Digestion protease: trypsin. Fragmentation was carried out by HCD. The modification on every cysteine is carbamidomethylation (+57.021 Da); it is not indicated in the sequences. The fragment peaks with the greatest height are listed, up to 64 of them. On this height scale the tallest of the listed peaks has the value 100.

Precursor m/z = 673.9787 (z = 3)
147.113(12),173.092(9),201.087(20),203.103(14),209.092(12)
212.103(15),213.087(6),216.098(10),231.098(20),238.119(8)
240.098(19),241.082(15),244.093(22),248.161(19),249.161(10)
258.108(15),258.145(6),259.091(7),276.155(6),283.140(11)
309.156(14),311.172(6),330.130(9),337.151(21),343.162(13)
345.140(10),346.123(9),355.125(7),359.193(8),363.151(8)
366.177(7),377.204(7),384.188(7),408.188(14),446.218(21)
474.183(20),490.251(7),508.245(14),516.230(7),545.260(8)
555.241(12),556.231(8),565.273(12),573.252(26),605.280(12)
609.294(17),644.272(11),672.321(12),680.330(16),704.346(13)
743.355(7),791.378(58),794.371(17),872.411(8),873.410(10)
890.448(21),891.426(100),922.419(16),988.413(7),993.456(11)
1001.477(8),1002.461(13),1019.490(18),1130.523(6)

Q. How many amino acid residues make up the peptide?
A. Peptide length = 18 residues.

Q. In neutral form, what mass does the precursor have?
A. First m/z − 1.00728, then × 3: 2018.914 Da.

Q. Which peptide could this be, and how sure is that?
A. TEDQVVAEEQPNATMETK
Probability correct: 0.99

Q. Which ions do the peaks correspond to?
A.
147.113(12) y1,173.092(9) int. AT,201.087(20) int. AE,203.103(14) a2,209.092(12) ?
212.103(15) int. PN,213.087(6) b2-H2O,216.098(10) int. DQ-CO,231.098(20) b2,238.119(8) ?
240.098(19) int. EQ-H2O,241.082(15) int. EE-H2O,244.093(22) int. DQ,248.161(19) y2,249.161(10) ?
258.108(15) int. EQ,258.145(6) ?,259.091(7) int. EE,276.155(6) ?,283.140(11) int. PNA
309.156(14) ?,311.172(6) ?,330.130(9) int. AEE,337.151(21) ?,343.162(13) int. DQV
345.140(10) ?,346.123(9) b3,355.125(7) ?,359.193(8) y3-H2O,363.151(8) ?
366.177(7) ?,377.204(7) y3,384.188(7) int. PNAT,408.188(14) ?,446.218(21) y8^2
474.183(20) b4,490.251(7) ?,508.245(14) y4,516.230(7) ?,545.260(8) a5
555.241(12) b5-H2O,556.231(8) b5-NH3,565.273(12) ?,573.252(26) b5,605.280(12) ?
609.294(17) y5,644.272(11) int. PNATME,672.321(12) b6,680.330(16) y6,704.346(13) ?
743.355(7) b7,791.378(58) ?,794.371(17) y7,872.411(8) ?,873.410(10) y8-H2O
890.448(21) ?,891.426(100) y8,922.419(16) ?,988.413(7) ?,993.456(11) ?
1001.477(8) y9-H2O,1002.461(13) y9-NH3,1019.490(18) y9,1130.523(6) y10-H2O